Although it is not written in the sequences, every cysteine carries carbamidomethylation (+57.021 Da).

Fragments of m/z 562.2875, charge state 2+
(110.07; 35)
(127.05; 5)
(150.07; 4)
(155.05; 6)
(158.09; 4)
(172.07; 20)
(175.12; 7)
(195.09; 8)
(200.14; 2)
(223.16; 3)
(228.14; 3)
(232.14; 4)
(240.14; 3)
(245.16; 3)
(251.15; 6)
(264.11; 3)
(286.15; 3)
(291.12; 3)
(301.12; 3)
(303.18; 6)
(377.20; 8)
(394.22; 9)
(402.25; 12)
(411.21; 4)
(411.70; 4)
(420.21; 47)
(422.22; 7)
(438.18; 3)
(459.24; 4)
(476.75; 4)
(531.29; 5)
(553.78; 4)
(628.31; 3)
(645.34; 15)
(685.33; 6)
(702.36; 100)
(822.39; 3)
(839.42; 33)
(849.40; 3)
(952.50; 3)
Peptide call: GNIHGNEVAGR
P(correct): 99%
Chemical formula: C45H74N18O16; Monoisotopic mass: 1122.5530 Da; Precursor error: +6.6 ppm; Explained intensity: 91%; Bonds covered: 9 of 10; Protein match: Carboxypeptidase Z (CPZ, Q66K79); Residues: 245-255; Measured neutral mass: 1122.560 Da; Order taken from the database: G1-N2
Peaks accounted for: {"y1 +R": 175.12, "y2 +G": 232.14, "y3 +A": 303.18, "y4 +V": 402.25, "y5 +E": 531.29, "y6 +N": 645.34, "y7 +G": 702.36, "y8 +H": 839.42, "y8(2+)": 420.21, "y9 +I": 952.50, "y9(2+)": 476.75, "b2 +GN": 172.07, "b4 +IH": 422.22, "y1-NH3": 158.09, "y3-NH3": 286.15, "y6-NH3": 628.31, "y7-NH3": 685.33, "y8-NH3": 822.39, "y8-H2O(2+)": 411.21, "y8-NH3(2+)": 411.70, "b2-NH3": 155.05, "a4": 394.22, "parent-NH3(2+)": 553.78, "HG internal": 195.09, "NI-CO internal": 200.14, "IH-CO internal": 223.16, "NI internal": 228.14, "IH internal": 251.15, "GNE internal": 301.12, "HGNE internal": 438.18, "immonium H": 110.07}

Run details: The sample was sourced from Homo sapiens. Fragmentation = HCD.